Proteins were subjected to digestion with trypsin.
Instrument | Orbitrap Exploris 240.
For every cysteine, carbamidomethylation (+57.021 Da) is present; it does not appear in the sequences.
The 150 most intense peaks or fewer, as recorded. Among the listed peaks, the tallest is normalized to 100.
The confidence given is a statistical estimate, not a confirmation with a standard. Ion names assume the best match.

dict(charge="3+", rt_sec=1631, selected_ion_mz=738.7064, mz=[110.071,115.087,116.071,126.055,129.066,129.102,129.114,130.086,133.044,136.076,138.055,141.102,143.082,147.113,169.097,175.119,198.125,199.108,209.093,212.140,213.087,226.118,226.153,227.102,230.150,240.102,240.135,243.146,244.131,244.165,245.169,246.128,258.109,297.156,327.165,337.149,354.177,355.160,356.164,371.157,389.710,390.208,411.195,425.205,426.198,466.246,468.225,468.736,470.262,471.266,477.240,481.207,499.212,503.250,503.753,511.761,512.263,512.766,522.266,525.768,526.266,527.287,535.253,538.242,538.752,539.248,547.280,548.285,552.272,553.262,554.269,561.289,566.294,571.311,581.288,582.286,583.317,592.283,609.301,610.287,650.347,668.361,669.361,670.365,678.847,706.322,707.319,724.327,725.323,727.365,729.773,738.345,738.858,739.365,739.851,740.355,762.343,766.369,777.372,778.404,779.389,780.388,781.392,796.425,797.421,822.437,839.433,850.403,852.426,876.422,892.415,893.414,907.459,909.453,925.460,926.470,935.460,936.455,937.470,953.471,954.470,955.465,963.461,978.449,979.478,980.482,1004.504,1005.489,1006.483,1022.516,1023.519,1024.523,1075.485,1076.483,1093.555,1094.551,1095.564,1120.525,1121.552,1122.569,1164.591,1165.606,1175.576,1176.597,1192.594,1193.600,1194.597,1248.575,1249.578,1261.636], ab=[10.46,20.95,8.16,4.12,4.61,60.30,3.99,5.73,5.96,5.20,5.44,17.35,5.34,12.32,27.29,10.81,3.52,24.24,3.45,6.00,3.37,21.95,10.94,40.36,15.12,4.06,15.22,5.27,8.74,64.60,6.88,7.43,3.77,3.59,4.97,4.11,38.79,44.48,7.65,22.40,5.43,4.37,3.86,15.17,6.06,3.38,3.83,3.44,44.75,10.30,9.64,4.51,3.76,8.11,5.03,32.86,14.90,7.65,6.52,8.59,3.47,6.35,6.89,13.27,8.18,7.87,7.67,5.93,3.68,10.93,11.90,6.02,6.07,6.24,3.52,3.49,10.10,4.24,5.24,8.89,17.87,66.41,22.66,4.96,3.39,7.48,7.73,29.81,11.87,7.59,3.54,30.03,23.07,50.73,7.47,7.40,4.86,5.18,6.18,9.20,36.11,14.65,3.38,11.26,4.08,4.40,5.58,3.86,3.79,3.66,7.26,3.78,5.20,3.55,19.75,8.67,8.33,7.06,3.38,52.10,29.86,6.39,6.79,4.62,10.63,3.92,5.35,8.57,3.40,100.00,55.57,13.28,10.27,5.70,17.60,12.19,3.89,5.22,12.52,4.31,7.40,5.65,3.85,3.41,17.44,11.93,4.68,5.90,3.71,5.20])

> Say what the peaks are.
y1 +K	147.113
y2 +P	244.165
y4 +PE	470.262
y5 +T	571.311
y6 +P	668.361
y7 +Q	796.425
y8 +E	925.460
y9 +P	1022.516
y9²⁺	511.761
y10 +A	1093.555
y10²⁺	547.280
y11 +A	1164.591
y12 +P	1261.636
b2 +TK	230.150
b5 +PQQ	583.317
b9	953.471
b9²⁺	477.240
b10²⁺ +P	525.768
b11 +A	1121.552
b11²⁺	561.289
b12 +A	1192.594
y1-H2O	129.102
y1-NH3	130.086
y2-H2O	226.153
y6-H2O	650.347
y7-H2O	778.404
y7-NH3	779.389
y7-H2O²⁺	389.710
y8-H2O	907.459
y9-H2O	1004.504
y9-NH3	1005.489
y9-NH3²⁺	503.250
b2-H2O	212.140
b5-NH3	566.294
b9-H2O	935.460
b9-H2O²⁺	468.225
b11-H2O²⁺	552.272
b12-NH3	1175.576
internal AA-CO	115.087
internal PA-CO	141.102
internal AA	143.082
internal PA	169.097
internal PQ-CO	198.125
internal PT	199.108
internal PE-H2O	209.093
internal DP	213.087
internal PQ	226.118
internal PE	227.102
internal PAA	240.135
internal EQ	258.109
internal QPA	297.156
internal QPT	327.165
internal PEQ-H2O	337.149
internal PQQ	354.177
internal PEQ	355.160
internal PASD	371.157
internal PTPE	425.205
internal APEQ	426.198
internal PQQPA	522.266
internal PASDPA	539.248
internal PEQPT	553.262
internal PQQPAS	609.301
y2+i	245.169
internal PEQ+i	356.164
y7-H2O²⁺+i	390.208
y4+i	471.266
y9-NH3²⁺+i	503.753
y9²⁺+i	512.263
y9²⁺+2i	512.766
b10²⁺+i	526.266
y6+i	669.361
y6+2i	670.365
y7-NH3+i	780.388
y7-NH3+2i	781.392
y8+i	926.470
b9+i	954.470
y9+i	1023.519
y9+2i	1024.523
y10+i	1094.551
y10+2i	1095.564
b12+i	1193.600
b12+2i	1194.597

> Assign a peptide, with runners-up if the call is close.
TKPQQPASDPAAPEQPTPEPK 99%